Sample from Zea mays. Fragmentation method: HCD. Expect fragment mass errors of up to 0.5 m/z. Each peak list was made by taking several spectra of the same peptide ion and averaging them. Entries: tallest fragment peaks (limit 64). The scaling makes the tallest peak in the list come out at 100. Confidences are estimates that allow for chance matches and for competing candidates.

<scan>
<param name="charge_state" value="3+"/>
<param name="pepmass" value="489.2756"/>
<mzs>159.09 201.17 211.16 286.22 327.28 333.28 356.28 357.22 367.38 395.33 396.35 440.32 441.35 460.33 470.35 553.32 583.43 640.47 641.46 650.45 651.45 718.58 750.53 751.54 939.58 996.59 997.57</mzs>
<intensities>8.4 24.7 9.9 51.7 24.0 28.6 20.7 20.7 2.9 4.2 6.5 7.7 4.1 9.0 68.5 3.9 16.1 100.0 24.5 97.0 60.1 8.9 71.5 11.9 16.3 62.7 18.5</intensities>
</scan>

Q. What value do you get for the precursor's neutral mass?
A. 1464.805 Da, which is the difference m/z − 1.00728 multiplied by 3.

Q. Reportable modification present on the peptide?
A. None.

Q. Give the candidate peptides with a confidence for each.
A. LATALGDLAGLHASR, probability 99%

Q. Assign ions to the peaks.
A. 286.22 (b3) | 333.28 (y3) | 356.28 (y7 2+) | 357.22 (b4) | 470.35 (y4 or b5) | 583.43 (y5) | 640.47 (y6) | 939.58 (y9) | 996.59 (y10 or b11)